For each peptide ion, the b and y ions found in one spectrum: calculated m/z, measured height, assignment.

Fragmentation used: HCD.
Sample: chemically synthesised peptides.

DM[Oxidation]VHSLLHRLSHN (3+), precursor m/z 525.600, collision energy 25
BEGIN PEAKS
[133.061] 91 y1
[263.070] 49 b2
[270.120] 5 y2
[362.138] 13 b3
[382.202] 7 y6(2+)
[438.744] 6 y7(2+)
[470.236] 6 y4
[495.286] 12 y8(2+)
[499.197] 12 b4
[538.802] 59 y9(2+)
[553.282] 11 b9(2+)
[607.331] 100 y10(2+)
[609.824] 4 b10(2+)
[626.337] 5 y5
[653.340] 10 b11(2+)
[656.865] 75 y11(2+)
[721.870] 28 b12(2+)
[763.396] 7 y6
END PEAKS

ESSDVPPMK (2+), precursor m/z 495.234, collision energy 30
BEGIN PEAKS
[147.113] 11 y1
[217.082] 3 b2
[278.153] 3 y2
[375.206] 18 y3
[387.197] 1 y7(2+)
[419.141] 1 b4
[430.713] 1 y8(2+)
[472.259] 100 y4
[571.327] 14 y5
[686.354] 7 y6
[773.386] 12 y7
[860.418] 4 y8
END PEAKS

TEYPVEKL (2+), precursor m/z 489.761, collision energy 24
BEGIN PEAKS
[132.102] 3 y1
[231.098] 94 b2
[260.197] 6 y2
[293.184] 4 y5(2+)
[374.716] 23 y6(2+)
[389.239] 5 y3
[394.161] 20 b3
[424.213] 1 b7(2+)
[439.237] 1 y7(2+)
[488.308] 3 y4
[491.214] 1 b4
[585.361] 82 y5
[590.282] 1 b5
[719.325] 3 b6
[748.424] 100 y6
[847.420] 1 b7
[877.467] 4 y7
END PEAKS